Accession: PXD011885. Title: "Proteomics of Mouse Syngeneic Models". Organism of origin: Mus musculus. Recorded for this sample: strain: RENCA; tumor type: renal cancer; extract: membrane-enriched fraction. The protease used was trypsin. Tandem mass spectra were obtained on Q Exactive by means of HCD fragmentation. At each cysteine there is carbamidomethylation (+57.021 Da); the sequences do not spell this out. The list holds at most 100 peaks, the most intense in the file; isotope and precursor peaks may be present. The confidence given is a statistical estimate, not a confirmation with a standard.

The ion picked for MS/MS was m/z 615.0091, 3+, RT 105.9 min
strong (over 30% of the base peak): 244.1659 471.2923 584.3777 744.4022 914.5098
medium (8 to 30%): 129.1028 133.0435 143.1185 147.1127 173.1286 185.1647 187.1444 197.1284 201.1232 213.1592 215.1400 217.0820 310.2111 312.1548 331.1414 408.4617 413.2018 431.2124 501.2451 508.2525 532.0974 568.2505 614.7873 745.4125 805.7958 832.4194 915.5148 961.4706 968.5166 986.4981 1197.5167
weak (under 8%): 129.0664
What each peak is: y1 +K = 147.11 | y2 +P = 244.17 | y5 +GAV = 471.29 | y6 +I = 584.38 | y9 +GLC = 914.51 | b2 +LT = 215.14 | b7 = 744.40 | b10 +GQG = 986.50 | y1-H2O = 129.10 | b2-H2O = 197.13 | b3-H2O = 310.21 | b10-H2O = 968.52 | a2 = 187.14 | int GA = 129.07 | int LS-CO = 173.13 | int LS = 201.12 | int SE = 217.08 | int GLC = 331.14 | int TLSE = 431.21 | imm C(cam) = 133.04 | b7 M+1 = 745.41 | y9 M+1 = 915.51
Call: LTLSEVTGQGLCIGAVPK (90%)
Molecular formula: C80H139N21O26S | Calculated monoisotopic mass: 1841.9921 Da | Cleavages seen: 8 of 17 | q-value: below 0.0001 | Order taken from the database: L1-T2, L3-T7, G8-Q9, L11-C12, G14-V16